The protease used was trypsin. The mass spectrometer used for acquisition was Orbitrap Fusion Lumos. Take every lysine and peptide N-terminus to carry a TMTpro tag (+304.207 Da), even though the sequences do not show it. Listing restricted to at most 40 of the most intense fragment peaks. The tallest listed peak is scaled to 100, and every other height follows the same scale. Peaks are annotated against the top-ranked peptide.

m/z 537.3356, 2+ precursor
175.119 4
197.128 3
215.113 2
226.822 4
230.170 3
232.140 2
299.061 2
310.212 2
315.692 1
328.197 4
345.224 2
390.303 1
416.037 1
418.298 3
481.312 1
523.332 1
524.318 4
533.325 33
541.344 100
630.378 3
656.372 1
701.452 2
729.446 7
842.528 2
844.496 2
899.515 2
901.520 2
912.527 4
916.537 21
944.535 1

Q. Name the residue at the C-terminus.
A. Arginine, i.e. R.

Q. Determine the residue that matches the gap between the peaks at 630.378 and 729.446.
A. A gap of 99.068 fits valine (V), residue mass 99.068.

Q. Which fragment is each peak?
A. 175.119 -> y1 +R; 232.140 -> y2 +G; 345.224 -> y3 +I; 541.344 -> y5 +PV; 656.372 -> y6 +D; 418.298 -> b1 +L; 533.325 -> b2 +D; 630.378 -> b3 +P; 729.446 -> b4 +V; 842.528 -> b5 +I; 215.113 -> y2-17; 328.197 -> y3-17; 524.318 -> y5-17; 390.303 -> a1; 701.452 -> a4; 197.128 -> internal-PV; 310.212 -> internal-PVI

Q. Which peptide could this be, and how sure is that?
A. {"LDPVIGR": 0.99}

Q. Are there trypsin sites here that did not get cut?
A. The peptide contains none.

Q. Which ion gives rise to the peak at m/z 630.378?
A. Assignment for m/z 630.378: b3, i.e. the first 3 residues (LDP), charge 1+.

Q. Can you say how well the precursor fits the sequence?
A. The mass error is +0.1 ppm, as the calculated m/z is 537.3355.

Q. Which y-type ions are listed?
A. y1, y2, y3, y5 and y6.